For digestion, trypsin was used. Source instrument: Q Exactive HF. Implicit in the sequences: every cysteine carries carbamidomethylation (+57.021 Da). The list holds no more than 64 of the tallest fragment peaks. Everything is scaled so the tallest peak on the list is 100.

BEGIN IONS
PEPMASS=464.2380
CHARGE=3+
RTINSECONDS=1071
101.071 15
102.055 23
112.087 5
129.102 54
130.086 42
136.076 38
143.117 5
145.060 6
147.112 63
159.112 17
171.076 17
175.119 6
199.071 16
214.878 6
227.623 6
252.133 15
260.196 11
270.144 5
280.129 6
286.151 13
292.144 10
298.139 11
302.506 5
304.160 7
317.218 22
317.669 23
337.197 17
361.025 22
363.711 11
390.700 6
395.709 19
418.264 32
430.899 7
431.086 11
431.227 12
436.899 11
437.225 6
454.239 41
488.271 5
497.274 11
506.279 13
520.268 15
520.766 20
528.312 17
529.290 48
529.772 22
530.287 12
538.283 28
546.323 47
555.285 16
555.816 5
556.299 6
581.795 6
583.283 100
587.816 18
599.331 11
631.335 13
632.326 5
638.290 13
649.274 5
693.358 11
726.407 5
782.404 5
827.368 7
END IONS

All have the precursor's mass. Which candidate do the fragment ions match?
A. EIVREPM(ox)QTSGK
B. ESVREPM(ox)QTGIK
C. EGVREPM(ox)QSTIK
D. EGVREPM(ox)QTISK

Answer: B (ESVREPM(ox)QTGIK).

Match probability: 99%
Ions assigned: Q immonium (101.071) | a1+ (102.055) | R-NH3 immonium (112.087) | y1-H2O+ (129.102) | y1-NH3+ (130.086) | y1+ (147.112) | y3++ (159.112) | b2-H2O+ (199.071) | b4-H2O++ (227.623) | y2+ (260.196) | internal-RE (286.151) | b5-H2O++ (292.144) | b3-H2O+ (298.139) | y3+ (317.218) | y7-CH4SO++ (363.711) | y7++ (395.709) | y4+ (418.264) | b4-H2O+ (454.239) | y9-CH4SO++ (506.279) | y5-H2O+ (528.312) | y9-NH3++ (529.772) | y9++ (538.283) | y5+ (546.323) | y10-CH4SO++ (555.816) | b5-H2O+ (583.283) | y10++ (587.816) | y11-CH4SO++ (599.331) | y11++ (631.335) | y6+ (693.358) | b7-H2O+ (827.368)